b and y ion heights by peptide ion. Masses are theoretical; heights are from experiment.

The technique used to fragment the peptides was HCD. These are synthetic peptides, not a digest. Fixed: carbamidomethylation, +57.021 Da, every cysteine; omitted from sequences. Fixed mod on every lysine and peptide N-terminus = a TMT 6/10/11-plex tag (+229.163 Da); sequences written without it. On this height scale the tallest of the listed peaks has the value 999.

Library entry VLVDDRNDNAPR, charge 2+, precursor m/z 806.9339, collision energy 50
- 175.119 -> 790 <y1+>
- 272.172 -> 384 <y2+>
- 329.239 -> 999 <b1+>
- 343.209 -> 143 <y3+>
- 421.715 -> 22 <y7++>
- 442.323 -> 659 <b2+>
- 457.252 -> 724 <y4+>
- 521.298 -> 11 <b7++>
- 541.391 -> 187 <b3+>
- 572.279 -> 66 <y5+>
- 578.812 -> 33 <b8++>
- 656.418 -> 274 <b4+>
- 686.322 -> 132 <y6+>
- 771.445 -> 187 <b5+>
- 1041.589 -> 22 <b7+>
- 1156.616 -> 22 <b8+>

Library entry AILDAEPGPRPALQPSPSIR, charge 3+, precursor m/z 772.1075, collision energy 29
- 175.119 -> 100 <y1+>
- 288.203 -> 10 <y2+>
- 301.207 -> 90 <b1+>
- 414.291 -> 80 <b2+>
- 472.288 -> 10 <y4+>
- 527.375 -> 40 <b3+>
- 533.306 -> 10 <y10++>
- 559.320 -> 10 <y5+>
- 611.357 -> 10 <y11++>
- 625.359 -> 60 <b10++>
- 642.402 -> 290 <b4+>
- 656.373 -> 60 <y6+>
- 659.883 -> 20 <y12++>
- 713.440 -> 100 <b5+>
- 736.920 -> 999 <y14++>
- 765.946 -> 40 <b13++>
- 784.431 -> 30 <y7+>
- 829.975 -> 100 <b14++>
- 836.960 -> 370 <y16++>
- 842.482 -> 470 <b6+>
- 894.474 -> 40 <y17++>
- 897.515 -> 20 <y8+>
- 922.017 -> 70 <b16++>
- 951.016 -> 70 <y18++>
- 968.552 -> 10 <y9+>
- 996.556 -> 20 <b8+>
- 1007.558 -> 70 <y19++>
- 1014.060 -> 50 <b18++>
- 1065.605 -> 150 <y10+>
- 1070.602 -> 40 <b19++>

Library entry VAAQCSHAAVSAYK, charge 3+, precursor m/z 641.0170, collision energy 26
- 329.239 -> 20 <b1+>
- 376.276 -> 150 <y1+>
- 471.313 -> 20 <b3+>
- 492.250 -> 500 <b7++>
- 527.769 -> 749 <b8++>
- 538.309 -> 70 <y8++>
- 539.339 -> 250 <y2+>
- 563.287 -> 999 <b9++>
- 581.825 -> 20 <y9++>
- 610.376 -> 200 <y3+>
- 612.821 -> 789 <b10++>
- 656.337 -> 210 <b11++>
- 691.856 -> 120 <b12++>
- 697.408 -> 709 <y4+>
- 759.402 -> 50 <b5+>
- 773.388 -> 50 <b13++>
- 796.477 -> 310 <y5+>
- 796.906 -> 50 <y13++>
- 846.434 -> 150 <b6+>
- 867.514 -> 420 <y6+>
- 938.551 -> 250 <y7+>
- 983.493 -> 20 <b7+>

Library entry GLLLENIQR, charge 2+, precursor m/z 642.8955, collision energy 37
- 175.119 -> 929 <y1+>
- 287.192 -> 410 <b1+>
- 303.178 -> 160 <y2+>
- 400.276 -> 649 <b2+>
- 416.262 -> 110 <y3+>
- 513.360 -> 999 <b3+>
- 530.305 -> 559 <y4+>
- 626.444 -> 729 <b4+>
- 659.347 -> 150 <y5+>
- 755.486 -> 679 <b5+>
- 772.431 -> 190 <y6+>
- 869.529 -> 849 <b6+>
- 885.515 -> 240 <y7+>
- 982.613 -> 190 <b7+>
- 998.599 -> 110 <y8+>
- 1110.672 -> 200 <b8+>

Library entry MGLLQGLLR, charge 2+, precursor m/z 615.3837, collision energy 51
- 175.119 -> 849 <y1+>
- 288.203 -> 90 <y2+>
- 361.211 -> 260 <b1+>
- 401.287 -> 30 <y3+>
- 418.232 -> 709 <b2+>
- 458.309 -> 70 <y4+>
- 531.316 -> 999 <b3+>
- 586.367 -> 30 <y5+>
- 644.400 -> 340 <b4+>
- 699.451 -> 30 <y6+>
- 772.459 -> 150 <b5+>
- 829.480 -> 100 <b6+>
- 869.557 -> 30 <y8+>

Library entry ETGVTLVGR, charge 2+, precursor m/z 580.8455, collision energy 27
- 175.119 -> 999 <y1+>
- 232.140 -> 110 <y2+>
- 331.209 -> 210 <y3+>
- 359.213 -> 789 <b1+>
- 460.260 -> 190 <b2+>
- 545.341 -> 130 <y5+>
- 616.350 -> 260 <b4+>
- 701.430 -> 290 <y7+>
- 717.398 -> 350 <b5+>
- 802.478 -> 629 <y8+>
- 830.482 -> 480 <b6+>
- 929.551 -> 340 <b7+>
- 986.572 -> 330 <b8+>

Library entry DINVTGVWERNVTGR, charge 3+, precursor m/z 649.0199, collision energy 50
- 175.119 -> 330 <y1+>
- 232.140 -> 90 <y2+>
- 333.188 -> 110 <y3+>
- 345.197 -> 879 <b1+>
- 351.704 -> 40 <y6++>
- 432.257 -> 70 <y4+>
- 458.281 -> 440 <b2+>
- 546.299 -> 150 <y5+>
- 572.324 -> 999 <b3+>
- 671.393 -> 160 <b4+>
- 687.368 -> 10 <y12++>
- 700.380 -> 10 <b10++>
- 772.440 -> 90 <b5+>
- 829.462 -> 150 <b6+>
- 928.530 -> 30 <b7+>
- 1017.522 -> 30 <y8+>

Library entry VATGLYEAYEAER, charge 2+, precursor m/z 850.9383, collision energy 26
- 175.119 -> 320 <y1+>
- 329.239 -> 470 <b1+>
- 375.199 -> 170 <y3+>
- 400.276 -> 190 <b2+>
- 501.323 -> 210 <b3+>
- 671.429 -> 240 <b5+>
- 738.342 -> 260 <y6+>
- 834.492 -> 120 <b6+>
- 867.384 -> 140 <y7+>
- 963.535 -> 330 <b7+>
- 1030.448 -> 180 <y8+>
- 1034.572 -> 280 <b8+>
- 1200.553 -> 370 <y10+>
- 1301.601 -> 470 <y11+>
- 1326.678 -> 350 <b10+>
- 1372.638 -> 999 <y12+>
- 1397.715 -> 110 <b11+>
- 1526.758 -> 579 <b12+>